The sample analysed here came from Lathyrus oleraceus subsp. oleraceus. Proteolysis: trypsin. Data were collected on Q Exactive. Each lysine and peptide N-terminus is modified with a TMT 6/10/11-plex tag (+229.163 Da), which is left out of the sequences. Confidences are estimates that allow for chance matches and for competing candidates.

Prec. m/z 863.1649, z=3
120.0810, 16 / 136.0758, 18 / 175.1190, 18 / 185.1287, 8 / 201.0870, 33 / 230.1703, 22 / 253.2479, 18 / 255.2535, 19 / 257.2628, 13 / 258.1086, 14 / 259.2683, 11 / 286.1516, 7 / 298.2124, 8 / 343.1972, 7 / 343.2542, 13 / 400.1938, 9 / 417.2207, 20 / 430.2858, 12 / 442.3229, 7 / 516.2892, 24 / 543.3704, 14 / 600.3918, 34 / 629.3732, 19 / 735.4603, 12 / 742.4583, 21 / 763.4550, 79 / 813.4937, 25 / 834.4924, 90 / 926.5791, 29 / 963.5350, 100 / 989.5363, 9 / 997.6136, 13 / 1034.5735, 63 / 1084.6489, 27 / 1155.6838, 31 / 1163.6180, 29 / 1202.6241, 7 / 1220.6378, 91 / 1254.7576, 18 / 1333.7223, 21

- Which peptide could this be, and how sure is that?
  ISIGYAEAEGLVASALALLVNQR
Confidence: confident

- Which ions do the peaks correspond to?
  {"b7": 963.5350, "b10": 1220.6378, "b6": 834.4924, "b5": 763.4550, "b8": 1034.5735, "b4": 600.3918, "int AE": 201.0870, "y11": 1155.6838, "b9": 1163.6180, "y8": 926.5791, "y10": 1084.6489, "y7": 813.4937, "y4": 516.2892, "whole tag": 230.1703, "b11": 1333.7223, "y6": 742.4583, "y3": 417.2207, "y5": 629.3732, "y1": 175.1190, "imm. Y": 136.0758, "y12": 1254.7576, "int AEG": 258.1086, "b3": 543.3704, "y9": 997.6136, "b1": 343.2542, "b2": 430.2858, "a5": 735.4603, "y3-NH3": 400.1938, "int AL": 185.1287, "int LAL": 298.2124, "y2-NH3": 286.1516, "b10-H2O": 1202.6241, "int ASAL": 343.1972}

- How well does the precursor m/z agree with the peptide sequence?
  By calculation the m/z is 863.1601, which means an error of +5.6 ppm.